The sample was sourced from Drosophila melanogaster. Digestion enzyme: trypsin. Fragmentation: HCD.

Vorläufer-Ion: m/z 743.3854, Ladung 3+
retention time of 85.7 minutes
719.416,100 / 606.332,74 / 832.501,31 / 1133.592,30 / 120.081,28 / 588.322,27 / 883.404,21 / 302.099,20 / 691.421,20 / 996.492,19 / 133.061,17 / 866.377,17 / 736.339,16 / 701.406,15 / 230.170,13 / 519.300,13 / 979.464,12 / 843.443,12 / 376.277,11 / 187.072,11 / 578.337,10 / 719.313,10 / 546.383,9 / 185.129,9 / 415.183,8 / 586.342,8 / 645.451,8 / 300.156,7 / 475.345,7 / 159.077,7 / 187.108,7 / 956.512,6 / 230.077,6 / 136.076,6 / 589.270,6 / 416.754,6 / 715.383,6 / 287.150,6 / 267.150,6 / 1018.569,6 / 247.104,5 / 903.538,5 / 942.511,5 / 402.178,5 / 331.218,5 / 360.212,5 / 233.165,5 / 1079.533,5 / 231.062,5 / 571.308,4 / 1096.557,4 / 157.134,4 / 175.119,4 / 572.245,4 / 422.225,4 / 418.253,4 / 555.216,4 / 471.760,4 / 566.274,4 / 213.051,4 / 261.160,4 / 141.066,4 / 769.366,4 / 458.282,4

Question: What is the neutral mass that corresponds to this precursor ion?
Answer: 2227.134 Da, which is the difference m/z − 1.00728 multiplied by 3.

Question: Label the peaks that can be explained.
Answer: 133.061 = y1, 247.104 = y2, 589.270 = y5, 736.339 = y6, 883.404 = y7, 996.492 = y8, 331.218 = b1, 418.253 = b2, 519.300 = b3, 606.332 = b4, 719.416 = b5, 832.501 = b6, 903.538 = b7, 1018.569 = b8, 1133.592 = b9, 230.077 = y2-NH3, 572.245 = y5-NH3, 719.313 = y6-NH3, 866.377 = y7-NH3, 979.464 = y8-NH3, 588.322 = b4-H2O, 701.406 = b5-H2O, 578.337 = a4, 691.421 = a5, 157.134 = internal-IA-CO, 159.077 = internal-AD-CO, 185.129 = internal-IA, 187.072 = internal-AD, 231.062 = internal-DD, 233.165 = internal-LF-CO, 261.160 = internal-LF, 300.156 = internal-IAD, 302.099 = internal-ADD, 415.183 = internal-IADD, 566.274 = internal-FFRD, 120.081 = imm. F, 230.170 = whole tag

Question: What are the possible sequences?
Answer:
#1 [TMT6plex]-TSTSIIADDVLFFRDANN 99%

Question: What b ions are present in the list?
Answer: b1, b2, b3, b4, b5, b6, b7, b8 and b9.

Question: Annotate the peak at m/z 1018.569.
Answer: m/z 1018.569: b8, the first 8 residues (TSTSIIAD), charge 1+.

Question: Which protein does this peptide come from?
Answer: Single-stranded DNA-binding protein, mitochondrial (mtSSB, P54622), residues 129 to 146.